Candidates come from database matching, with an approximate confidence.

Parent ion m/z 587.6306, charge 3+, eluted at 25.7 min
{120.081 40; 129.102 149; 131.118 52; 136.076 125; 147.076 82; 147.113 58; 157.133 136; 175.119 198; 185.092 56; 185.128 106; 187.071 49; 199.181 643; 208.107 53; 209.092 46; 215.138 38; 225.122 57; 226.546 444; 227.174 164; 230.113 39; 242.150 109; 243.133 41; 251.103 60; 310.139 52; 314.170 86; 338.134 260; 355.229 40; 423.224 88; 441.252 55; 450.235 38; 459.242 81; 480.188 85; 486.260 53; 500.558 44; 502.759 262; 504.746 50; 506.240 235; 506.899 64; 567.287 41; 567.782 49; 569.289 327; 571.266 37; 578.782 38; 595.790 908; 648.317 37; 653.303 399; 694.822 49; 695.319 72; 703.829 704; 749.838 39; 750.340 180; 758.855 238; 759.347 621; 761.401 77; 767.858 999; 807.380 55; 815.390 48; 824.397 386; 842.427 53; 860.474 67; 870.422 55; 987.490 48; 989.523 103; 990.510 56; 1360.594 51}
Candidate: ILQTDGESSEQIRER
Match probability: 99%
Formula: C71H121N23O29; Calculated mass: 1759.8701 Da; Intensity explained: 62%; Bonds covered: 9 of 14; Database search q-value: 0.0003; Protein's organism: Fervidobacterium pennivorans; Precursor neutral mass: 1759.870 Da; Stretches of unproven order: S9-E14
Matched peaks:
{120.081 40 <none>; 129.102 149 <none>; 131.118 52 <none>; 136.076 125 <none>; 147.076 82 <none>; 147.113 58 <none>; 157.133 136 <none>; 175.119 198 <y1>; 185.092 56 <none>; 185.128 106 <none>; 187.071 49 <int GE>; 199.181 643 <a2>; 208.107 53 <none>; 209.092 46 <none>; 215.138 38 <none>; 225.122 57 <none>; 226.546 444 <none>; 227.174 164 <b2>; 230.113 39 <int QT>; 242.150 109 <int LQ>; 243.133 41 <none>; 251.103 60 <none>; 310.139 52 <none>; 314.170 86 <none>; 338.134 260 <none>; 355.229 40 <b3>; 423.224 88 <none>; 441.252 55 <none>; 450.235 38 <y7-18^2>; 459.242 81 <y7^2>; 480.188 85 <none>; 486.260 53 <none>; 500.558 44 <none>; 502.759 262 <y8^2>; 504.746 50 <none>; 506.240 235 <none>; 506.899 64 <none>; 567.287 41 <y9^2>; 567.782 49 <none>; 569.289 327 <none>; 571.266 37 <none>; 578.782 38 <none>; 595.790 908 <y10^2>; 648.317 37 <none>; 653.303 399 <y11^2>; 694.822 49 <y12-18^2>; 695.319 72 <y12-17^2>; 703.829 704 <y12^2>; 749.838 39 <none>; 750.340 180 <none>; 758.855 238 <y13-18^2>; 759.347 621 <y13-17^2>; 761.401 77 <none>; 767.858 999 <y13^2>; 807.380 55 <none>; 815.390 48 <y14-18^2>; 824.397 386 <y14^2>; 842.427 53 <none>; 860.474 67 <none>; 870.422 55 <none>; 987.490 48 <y8-17>; 989.523 103 <none>; 990.510 56 <none>; 1360.594 51 <none>}

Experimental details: Sample species: Fervidobacterium pennivorans DSM 9078. Recorded for this sample: strain: DSM 9078; genome: CP003260. Digestion protease: trypsin. The mass spectrometer used for acquisition was Orbitrap Exploris 480.